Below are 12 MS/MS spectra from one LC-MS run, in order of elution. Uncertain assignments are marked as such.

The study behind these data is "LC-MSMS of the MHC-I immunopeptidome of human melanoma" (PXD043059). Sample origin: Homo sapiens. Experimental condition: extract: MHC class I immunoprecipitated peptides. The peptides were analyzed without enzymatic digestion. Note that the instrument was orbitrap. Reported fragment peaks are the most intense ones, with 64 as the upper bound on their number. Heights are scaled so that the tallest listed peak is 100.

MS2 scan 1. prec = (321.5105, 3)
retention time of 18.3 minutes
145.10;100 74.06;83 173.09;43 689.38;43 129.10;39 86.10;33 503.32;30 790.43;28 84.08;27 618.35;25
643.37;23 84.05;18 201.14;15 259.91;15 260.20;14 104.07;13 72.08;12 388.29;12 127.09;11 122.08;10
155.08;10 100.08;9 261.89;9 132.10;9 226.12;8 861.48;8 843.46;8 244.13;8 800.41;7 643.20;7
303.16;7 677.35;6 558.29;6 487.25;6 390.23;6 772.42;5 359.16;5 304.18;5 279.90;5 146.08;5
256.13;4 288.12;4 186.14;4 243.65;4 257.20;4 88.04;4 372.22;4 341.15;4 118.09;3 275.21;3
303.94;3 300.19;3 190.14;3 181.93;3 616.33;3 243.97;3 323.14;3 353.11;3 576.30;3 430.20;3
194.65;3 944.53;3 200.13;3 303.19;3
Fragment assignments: 132.10 -> y1, 260.20 -> y2, 388.29 -> y3, 194.65 -> y3^2, 503.32 -> y4, 618.35 -> y5, 689.38 -> y6, 790.43 -> y7, 173.09 -> b2, 186.14 -> y3-NH3^2, 243.65 -> y4-NH3^2, 772.42 -> y7-H2O, 843.46 -> y8-H2O, 155.08 -> b2-H2O, 256.13 -> b3-H2O, 74.06 -> a1, 145.10 -> a2, 244.13 -> int DK, 257.20 -> int KK, 288.12 -> int TAD, 359.16 -> int DDK, 372.22 -> int DKK, 430.20 -> int ADDK, 84.08 -> Imm-K-NH3, 86.10 -> Imm-L/I, 88.04 -> Imm-D
Match: TATADDKKL
Conf.: firm, 99%
Theoretical neutral mass: 961.5080 Da

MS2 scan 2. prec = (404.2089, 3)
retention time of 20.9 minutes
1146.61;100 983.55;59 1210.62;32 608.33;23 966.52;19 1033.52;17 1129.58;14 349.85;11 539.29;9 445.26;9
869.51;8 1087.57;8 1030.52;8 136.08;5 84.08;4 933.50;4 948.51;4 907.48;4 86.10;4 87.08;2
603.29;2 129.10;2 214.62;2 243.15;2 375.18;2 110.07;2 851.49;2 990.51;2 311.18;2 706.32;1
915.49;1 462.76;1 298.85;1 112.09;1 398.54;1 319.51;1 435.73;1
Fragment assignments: 608.33 -> y4, 907.48 -> y7, 375.18 -> b3, 603.29 -> b5, 915.49 -> b7, 706.32 -> y5-NH3, 990.51 -> y8-CH4SO, 311.18 -> b3-CH4SO, 539.29 -> b5-CH4SO, 851.49 -> b7-CH4SO, 398.54 -> precursor-NH3^3, 1210.62 -> precursor, 86.10 -> Imm-L/I, 112.09 -> Imm-R-NH3, 136.08 -> Imm-Y
Match: RM(ox)ALDRRNY
Conf.: good, 90%
Theoretical neutral mass: 1209.6037 Da

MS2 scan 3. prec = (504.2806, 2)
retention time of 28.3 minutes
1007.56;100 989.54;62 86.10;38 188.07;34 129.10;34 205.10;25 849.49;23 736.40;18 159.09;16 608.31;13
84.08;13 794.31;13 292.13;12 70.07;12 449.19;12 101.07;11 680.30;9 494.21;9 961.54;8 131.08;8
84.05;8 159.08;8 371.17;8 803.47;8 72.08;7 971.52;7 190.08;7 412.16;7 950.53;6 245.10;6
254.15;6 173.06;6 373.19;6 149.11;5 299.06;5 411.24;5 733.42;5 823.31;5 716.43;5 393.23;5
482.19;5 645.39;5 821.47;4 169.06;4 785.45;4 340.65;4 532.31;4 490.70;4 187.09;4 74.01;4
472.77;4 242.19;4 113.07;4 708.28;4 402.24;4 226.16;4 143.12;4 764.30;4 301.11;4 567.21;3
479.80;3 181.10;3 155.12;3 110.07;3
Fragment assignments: 205.10 -> y1, 292.13 -> y2, 608.31 -> y5, 736.40 -> y6, 849.49 -> y7, 950.53 -> y8, 159.08 -> b2, 716.43 -> b7, 803.47 -> b8, 402.24 -> b8^2, 254.15 -> b3-H2O, 785.45 -> b8-H2O, 393.23 -> b8-H2O^2, 131.08 -> a2, 1007.56 -> precursor, 84.08 -> Imm-K-NH3, 86.10 -> Imm-L/I, 159.09 -> Imm-W
Match: GTLKKSTSW
Conf.: firm, 99%
Theoretical neutral mass: 1006.5447 Da

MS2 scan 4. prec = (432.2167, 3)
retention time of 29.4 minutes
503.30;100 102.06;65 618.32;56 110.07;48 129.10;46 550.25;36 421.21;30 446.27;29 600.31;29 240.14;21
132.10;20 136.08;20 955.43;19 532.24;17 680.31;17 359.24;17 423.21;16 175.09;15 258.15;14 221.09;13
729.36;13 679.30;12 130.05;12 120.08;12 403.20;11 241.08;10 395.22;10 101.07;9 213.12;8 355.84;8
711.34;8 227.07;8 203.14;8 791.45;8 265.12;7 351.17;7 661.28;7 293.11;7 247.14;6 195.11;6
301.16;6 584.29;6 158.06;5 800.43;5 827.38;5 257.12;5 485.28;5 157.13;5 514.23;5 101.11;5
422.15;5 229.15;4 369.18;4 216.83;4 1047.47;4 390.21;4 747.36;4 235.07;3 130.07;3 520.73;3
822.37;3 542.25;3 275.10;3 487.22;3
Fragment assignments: 132.10 -> y1, 203.14 -> y2, 423.21 -> b3, 680.31 -> b5, 827.38 -> b6, 395.22 -> a3, 101.07 -> Imm-Q, 102.06 -> Imm-E, 110.07 -> Imm-H, 120.08 -> Imm-F
Match: REHEQFQHAI
Conf.: firm, 99%
Theoretical neutral mass: 1293.6214 Da

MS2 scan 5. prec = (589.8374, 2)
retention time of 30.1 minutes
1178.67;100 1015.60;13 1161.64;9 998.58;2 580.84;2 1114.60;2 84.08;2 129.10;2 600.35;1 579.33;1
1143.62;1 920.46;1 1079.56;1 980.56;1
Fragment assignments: 579.33 -> y4, 600.35 -> b5, 920.46 -> y7-NH3, 980.56 -> b8-NH3, 580.84 -> precursor-H2O^2, 1178.67 -> precursor, 84.08 -> Imm-K-NH3
Match: KLSRDRLQY
Conf.: tentative, 60%

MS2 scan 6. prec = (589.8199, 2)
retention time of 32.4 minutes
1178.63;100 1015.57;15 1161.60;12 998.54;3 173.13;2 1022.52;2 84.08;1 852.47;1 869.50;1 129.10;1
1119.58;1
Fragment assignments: 1022.52 -> y8, 869.50 -> b7, 852.47 -> b7-NH3, 1178.63 -> precursor
Match: RLQVSREQY
Conf.: good, 90%
Theoretical neutral mass: 1177.6204 Da

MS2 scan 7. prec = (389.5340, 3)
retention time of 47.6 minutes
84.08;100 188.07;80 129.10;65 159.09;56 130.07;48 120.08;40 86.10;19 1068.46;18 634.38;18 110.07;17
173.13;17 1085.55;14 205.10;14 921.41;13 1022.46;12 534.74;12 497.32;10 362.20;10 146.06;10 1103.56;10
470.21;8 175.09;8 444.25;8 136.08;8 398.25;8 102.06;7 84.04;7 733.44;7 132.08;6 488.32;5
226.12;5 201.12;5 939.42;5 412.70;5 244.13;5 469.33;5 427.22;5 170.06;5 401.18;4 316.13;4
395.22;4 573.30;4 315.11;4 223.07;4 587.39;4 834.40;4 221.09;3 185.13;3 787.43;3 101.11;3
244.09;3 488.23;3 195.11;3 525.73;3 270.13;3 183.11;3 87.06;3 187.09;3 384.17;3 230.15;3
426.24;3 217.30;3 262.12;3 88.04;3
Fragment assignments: 205.10 -> y1, 230.15 -> b2, 444.25 -> b4, 187.09 -> y1-H2O, 316.13 -> y2-H2O, 426.24 -> b4-H2O, 427.22 -> b4-NH3, 101.11 -> a1, 84.04 -> Imm-E-H2O, 84.08 -> Imm-K-NH3, 87.06 -> Imm-N, 88.04 -> Imm-D, 102.06 -> Imm-E, 120.08 -> Imm-F, 159.09 -> Imm-W
Match: KTVDKFNEW
Conf.: good, 90%
Theoretical neutral mass: 1165.5768 Da

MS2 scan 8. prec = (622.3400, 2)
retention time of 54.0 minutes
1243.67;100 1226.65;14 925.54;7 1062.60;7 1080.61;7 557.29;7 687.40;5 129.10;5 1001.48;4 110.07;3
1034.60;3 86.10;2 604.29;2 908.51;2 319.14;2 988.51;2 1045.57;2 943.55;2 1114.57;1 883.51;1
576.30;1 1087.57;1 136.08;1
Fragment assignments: 319.14 -> y2, 687.40 -> y5, 988.51 -> y7, 1087.57 -> y8, 557.29 -> b4, 925.54 -> b7, 1062.60 -> b8, 908.51 -> b7-NH3, 1045.57 -> b8-NH3, 1034.60 -> a8, 1243.67 -> precursor, 86.10 -> Imm-L/I, 110.07 -> Imm-H, 136.08 -> Imm-Y
Match: RVWDIVRHY
Conf.: firm, 99%
Theoretical neutral mass: 1242.6622 Da

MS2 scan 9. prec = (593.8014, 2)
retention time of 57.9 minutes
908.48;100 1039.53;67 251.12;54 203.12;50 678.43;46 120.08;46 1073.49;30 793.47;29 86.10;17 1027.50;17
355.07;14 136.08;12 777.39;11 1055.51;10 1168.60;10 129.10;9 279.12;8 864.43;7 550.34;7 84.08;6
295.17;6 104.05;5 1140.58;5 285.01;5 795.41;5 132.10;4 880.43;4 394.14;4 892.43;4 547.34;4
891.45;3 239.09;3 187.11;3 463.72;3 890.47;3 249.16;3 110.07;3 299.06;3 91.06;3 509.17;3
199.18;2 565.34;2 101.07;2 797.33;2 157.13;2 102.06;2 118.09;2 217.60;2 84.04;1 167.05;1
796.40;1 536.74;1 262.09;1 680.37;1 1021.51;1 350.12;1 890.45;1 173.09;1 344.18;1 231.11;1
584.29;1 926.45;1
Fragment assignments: 132.10 -> y1, 295.17 -> y2, 550.34 -> y4, 678.43 -> y5, 908.48 -> y7, 1039.53 -> y8, 279.12 -> b2, 394.14 -> b3, 509.17 -> b4, 892.43 -> b7, 1055.51 -> b8, 890.47 -> y7-H2O, 891.45 -> y7-NH3, 1021.51 -> y8-H2O, 251.12 -> a2, 1027.50 -> a8, 547.34 -> int KRVY, 84.08 -> Imm-K-NH3, 86.10 -> Imm-L/I, 104.05 -> Imm-M, 120.08 -> Imm-F, 136.08 -> Imm-Y
Match: FMDDKRVYI
Conf.: firm, 99%
Theoretical neutral mass: 1185.5852 Da

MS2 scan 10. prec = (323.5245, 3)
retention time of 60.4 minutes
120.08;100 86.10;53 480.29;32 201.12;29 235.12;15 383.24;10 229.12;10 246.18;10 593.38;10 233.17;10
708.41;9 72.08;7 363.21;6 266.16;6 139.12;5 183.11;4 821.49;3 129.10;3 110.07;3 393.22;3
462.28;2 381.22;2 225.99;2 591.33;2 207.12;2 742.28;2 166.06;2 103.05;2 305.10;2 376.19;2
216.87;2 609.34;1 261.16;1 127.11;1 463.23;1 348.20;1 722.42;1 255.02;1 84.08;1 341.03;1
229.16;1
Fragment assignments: 246.18 -> y2, 383.24 -> y3, 480.29 -> y4, 593.38 -> y5, 708.41 -> y6, 821.49 -> y7, 261.16 -> b2, 376.19 -> b3, 229.16 -> y2-NH3, 462.28 -> y4-H2O, 233.17 -> a2, 201.12 -> int LD-CO, 207.12 -> int PH-CO, 229.12 -> int LD, 235.12 -> int PH, 266.16 -> int HK, 348.20 -> int LPH, 363.21 -> int PHK, 463.23 -> int DLPH, 72.08 -> Imm-V, 84.08 -> Imm-K-NH3, 86.10 -> Imm-L/I, 110.07 -> Imm-H, 120.08 -> Imm-F
Match: FLDLPHKV
Conf.: firm, 99%
Theoretical neutral mass: 967.5491 Da

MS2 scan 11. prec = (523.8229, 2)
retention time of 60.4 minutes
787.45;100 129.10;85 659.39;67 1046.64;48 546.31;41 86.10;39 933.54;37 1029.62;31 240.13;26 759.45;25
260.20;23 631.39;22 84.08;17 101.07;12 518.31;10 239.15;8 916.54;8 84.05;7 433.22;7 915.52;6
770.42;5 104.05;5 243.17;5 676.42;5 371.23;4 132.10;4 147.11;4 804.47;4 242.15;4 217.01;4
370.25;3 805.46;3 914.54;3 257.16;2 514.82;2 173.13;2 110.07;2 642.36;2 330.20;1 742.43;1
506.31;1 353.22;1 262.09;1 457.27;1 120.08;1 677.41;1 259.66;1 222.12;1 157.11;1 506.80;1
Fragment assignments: 132.10 -> y1, 260.20 -> y2, 433.22 -> b3, 546.31 -> b4, 659.39 -> b5, 330.20 -> b5^2, 787.45 -> b6, 243.17 -> y2-NH3, 370.25 -> y3-H2O, 371.23 -> y3-NH3, 642.36 -> b5-NH3, 770.42 -> b6-NH3, 518.31 -> a4, 631.39 -> a5, 759.45 -> a6, 514.82 -> precursor-H2O^2, 1046.64 -> precursor, 242.15 -> int LQ, 257.16 -> int QK, 84.05 -> Imm-E-H2O, 84.08 -> Imm-K-NH3, 86.10 -> Imm-L/I, 101.07 -> Imm-Q, 120.08 -> Imm-F
Match: REFILQKI
Conf.: good, 95%
Theoretical neutral mass: 1045.6284 Da

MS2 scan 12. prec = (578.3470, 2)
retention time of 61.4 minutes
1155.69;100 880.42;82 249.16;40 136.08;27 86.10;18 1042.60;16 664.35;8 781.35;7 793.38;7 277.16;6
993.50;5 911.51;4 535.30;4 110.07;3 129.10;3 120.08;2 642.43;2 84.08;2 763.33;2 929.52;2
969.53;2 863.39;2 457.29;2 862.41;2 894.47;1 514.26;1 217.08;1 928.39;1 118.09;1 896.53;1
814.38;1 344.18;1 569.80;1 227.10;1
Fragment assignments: 642.43 -> y5, 457.29 -> y7^2, 1042.60 -> y8, 514.26 -> b4, 911.51 -> b7, 896.53 -> y7-NH3, 894.47 -> b7-NH3, 1155.69 -> precursor, 86.10 -> Imm-L/I
Match: LERDLQRLI
Conf.: good, 90%
Theoretical neutral mass: 1154.6772 Da
Looks chimeric with: YISEENFRV, charge 2, m/z 578.79; its peaks: 118.09 -> y1, 277.16 -> b2, 535.30 -> y4, 664.35 -> y5, 793.38 -> y6, 880.42 -> y7, 993.50 -> y8